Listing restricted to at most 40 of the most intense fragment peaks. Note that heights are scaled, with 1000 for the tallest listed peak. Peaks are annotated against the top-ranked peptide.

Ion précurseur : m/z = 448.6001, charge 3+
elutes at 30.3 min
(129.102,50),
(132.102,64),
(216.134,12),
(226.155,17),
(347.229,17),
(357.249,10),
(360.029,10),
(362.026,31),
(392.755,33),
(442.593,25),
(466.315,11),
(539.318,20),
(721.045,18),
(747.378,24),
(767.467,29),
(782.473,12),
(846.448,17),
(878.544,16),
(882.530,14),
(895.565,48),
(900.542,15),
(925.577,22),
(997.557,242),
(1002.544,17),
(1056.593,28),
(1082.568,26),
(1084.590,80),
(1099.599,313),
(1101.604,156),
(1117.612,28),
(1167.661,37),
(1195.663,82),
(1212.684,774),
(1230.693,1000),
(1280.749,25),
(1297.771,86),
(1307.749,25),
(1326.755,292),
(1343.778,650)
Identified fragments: 132.102 is y1, 347.229 is y3, 1230.693 is y10, 466.315 is b4, 882.530 is b7, 997.557 is b8, 1084.590 is b9, 1212.684 is b10, 1195.663 is b10-17, 1056.593 is a9, 442.593 is parent-18^3+, 1343.778 is parent, 216.134 is int SK, 747.378 is int PYRDSK
Peptide call: LPRVPYRDSKL (confidence 98%)
Calculated mass: 1342.7721 Da; Explained intensity: 69%; Backbone bonds with an ion: 6 of 10; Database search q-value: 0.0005; Organism: Homo sapiens; Order taken from the database: P2-V4, P5-R7

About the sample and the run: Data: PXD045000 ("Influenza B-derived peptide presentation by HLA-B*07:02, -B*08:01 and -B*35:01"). Organism: Homo sapiens. Recorded for this sample: strain: C1R.B*07:02; material: B-lymphoblastoid cells; genotype: transfected with HLA-B*07:02; treatment: uninfected; extract: HLA class I peptides immunopurified with W6/32 antibody; fraction: pool 5. Sample preparation did not include digestion with a protease. The measurements were made on Q Exactive.